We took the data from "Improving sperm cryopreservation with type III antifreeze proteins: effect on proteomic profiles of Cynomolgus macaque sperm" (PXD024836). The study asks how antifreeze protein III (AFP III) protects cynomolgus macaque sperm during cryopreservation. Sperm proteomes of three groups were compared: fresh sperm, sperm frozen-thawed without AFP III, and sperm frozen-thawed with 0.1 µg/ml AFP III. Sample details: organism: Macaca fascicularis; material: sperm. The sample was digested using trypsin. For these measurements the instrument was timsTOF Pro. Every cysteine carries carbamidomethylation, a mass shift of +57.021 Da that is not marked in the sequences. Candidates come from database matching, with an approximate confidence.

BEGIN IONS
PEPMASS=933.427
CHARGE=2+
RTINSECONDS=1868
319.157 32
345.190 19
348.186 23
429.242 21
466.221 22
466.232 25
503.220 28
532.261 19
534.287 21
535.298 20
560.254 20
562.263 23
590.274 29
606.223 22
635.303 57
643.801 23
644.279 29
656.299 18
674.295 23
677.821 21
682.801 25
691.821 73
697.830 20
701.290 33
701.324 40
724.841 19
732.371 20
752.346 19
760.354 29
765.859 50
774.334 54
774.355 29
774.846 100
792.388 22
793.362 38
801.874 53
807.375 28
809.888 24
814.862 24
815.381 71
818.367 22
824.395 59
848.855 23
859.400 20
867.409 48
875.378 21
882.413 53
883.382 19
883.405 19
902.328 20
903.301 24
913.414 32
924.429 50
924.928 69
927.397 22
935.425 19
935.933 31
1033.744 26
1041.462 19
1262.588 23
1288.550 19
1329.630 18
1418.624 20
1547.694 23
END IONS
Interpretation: YTPSGHAGAAASESLFVSN
Conf.: 65%
Competing matches: other, 35%
Precursor neutral mass: 1864.839 Da
Peak identities: 319.157: y3, 466.232: y4, 644.279: b14++, 691.821: b15-H2O++, 774.355: b16++, 792.388: y17-H2O++, 867.409: b18++, 882.413: y8, 913.414: b10, 924.429: prec-H2O++, 924.928: prec-NH3++, 935.425: y9-H2O, 1547.694: b16